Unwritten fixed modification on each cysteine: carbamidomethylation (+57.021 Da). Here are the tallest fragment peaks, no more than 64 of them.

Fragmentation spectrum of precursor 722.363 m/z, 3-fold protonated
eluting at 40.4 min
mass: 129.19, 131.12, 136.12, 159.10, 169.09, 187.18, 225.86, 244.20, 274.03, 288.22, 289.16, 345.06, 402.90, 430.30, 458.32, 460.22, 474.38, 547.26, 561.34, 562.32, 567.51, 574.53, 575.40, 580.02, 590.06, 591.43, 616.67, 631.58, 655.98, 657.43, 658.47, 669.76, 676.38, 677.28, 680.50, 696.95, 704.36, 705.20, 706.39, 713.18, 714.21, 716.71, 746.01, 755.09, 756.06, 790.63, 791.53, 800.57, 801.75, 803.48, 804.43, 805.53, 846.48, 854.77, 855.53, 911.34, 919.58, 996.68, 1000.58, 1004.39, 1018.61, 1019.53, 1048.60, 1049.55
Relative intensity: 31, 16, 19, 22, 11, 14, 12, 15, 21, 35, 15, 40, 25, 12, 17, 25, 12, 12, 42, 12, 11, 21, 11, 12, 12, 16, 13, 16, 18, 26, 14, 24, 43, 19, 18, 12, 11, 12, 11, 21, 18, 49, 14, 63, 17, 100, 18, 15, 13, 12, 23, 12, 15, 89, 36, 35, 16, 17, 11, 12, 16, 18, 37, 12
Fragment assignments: 288.22 y2 +LR, 474.38 y4 +GE, 561.34 y5 +S, 676.38 y6 +D, 804.43 y7 +K, 402.90 y7(2+), 919.58 y8 +D, 460.22 y8(2+), 1048.60 y9 +E, 574.53 y10(2+) +V, 655.98 y11(2+) +Y, 755.09 y13(2+) +PT, 790.63 y14(2+) +A, 854.77 y15(2+) +K, 911.34 y16(2+) +L, 159.10 b2 +SA, 345.06 b4 +DA, 458.32 b5 +L, 657.43 b7 +KA, 1018.61 b10 +PTY, 846.48 b16(2+), 1000.58 b10-18, 131.12 a2, 430.30 a5, 716.71 precursor-18(3+), 136.12 imm Y, 562.32 y5 13C, 658.47 b7 13C, 677.28 y6 13C, 805.53 y7 13C, 1049.55 y9 13C
Rank 1: SADALKAPTYVEDKDSGELR
Estimated confidence: 0.99
Other candidates: none close
Molecular formula: C92H149N25O35
Calculated mass: 2164.0648 Da
Share of listed intensity explained: 63%
Cleavages seen: 14 of 19
Source protein: Large ribosomal subunit protein bL32 (rpmF, A9W7T2)
Location: 18-37
Neutral mass: 2164.067 Da
Stretches of unproven order: S1-A2, D3-A4, P8-T9, G17-E18, L19-R20

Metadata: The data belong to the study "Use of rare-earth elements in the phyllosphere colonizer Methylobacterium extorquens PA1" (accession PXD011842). The analysed material came from Methylorubrum extorquens PA1. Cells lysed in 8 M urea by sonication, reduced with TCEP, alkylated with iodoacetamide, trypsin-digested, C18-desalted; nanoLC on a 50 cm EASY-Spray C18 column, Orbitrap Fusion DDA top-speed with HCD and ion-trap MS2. Conditions of this sample: strain: PA1; material: bacterial cells; setting: in planta (Arabidopsis thaliana phyllosphere). Enzyme used for proteolysis: trypsin. Fragment spectra were generated by HCD and measured on Orbitrap Fusion. Fragment m/z values are accurate only to about 0.5.